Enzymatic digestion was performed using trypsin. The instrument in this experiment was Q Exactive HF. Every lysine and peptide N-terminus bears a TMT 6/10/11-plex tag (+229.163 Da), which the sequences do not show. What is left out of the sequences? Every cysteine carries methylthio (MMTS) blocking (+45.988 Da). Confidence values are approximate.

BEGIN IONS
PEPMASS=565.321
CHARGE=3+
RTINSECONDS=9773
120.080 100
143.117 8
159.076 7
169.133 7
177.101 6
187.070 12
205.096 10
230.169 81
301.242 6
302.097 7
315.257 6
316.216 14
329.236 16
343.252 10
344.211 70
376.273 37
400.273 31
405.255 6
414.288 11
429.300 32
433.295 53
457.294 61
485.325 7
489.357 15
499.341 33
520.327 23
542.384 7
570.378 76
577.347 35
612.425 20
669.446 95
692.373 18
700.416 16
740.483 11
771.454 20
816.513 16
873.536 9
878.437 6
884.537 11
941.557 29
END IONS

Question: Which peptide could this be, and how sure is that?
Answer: NILVFGEDGSGK (confidence 0.99)

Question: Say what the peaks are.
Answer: imm. F 120.080, internal GE-CO 159.076, internal FG-CO 177.101, internal GE 187.070, internal FG 205.096, whole tag 230.169, internal GED 302.097, a1 316.216, b1 344.211, y1 376.273, a2 429.300, y2 433.295, b2 457.294, y3 520.327, a3 542.384, b3 570.378, y4 577.347, b4 669.446, y5 692.373, b5 816.513, b6 873.536, y7 878.437

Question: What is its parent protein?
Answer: Cytoplasmic dynein 1 light intermediate chain 2 (Dync1li2, Q6PDL0, Mus musculus), residues 56 to 67 (shared; other genes: 2).

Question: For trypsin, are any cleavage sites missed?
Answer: No missed cleavages.

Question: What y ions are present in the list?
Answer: y1, y2, y3, y4, y5 and y7.

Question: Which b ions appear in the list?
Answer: b1, b2, b3, b4, b5 and b6.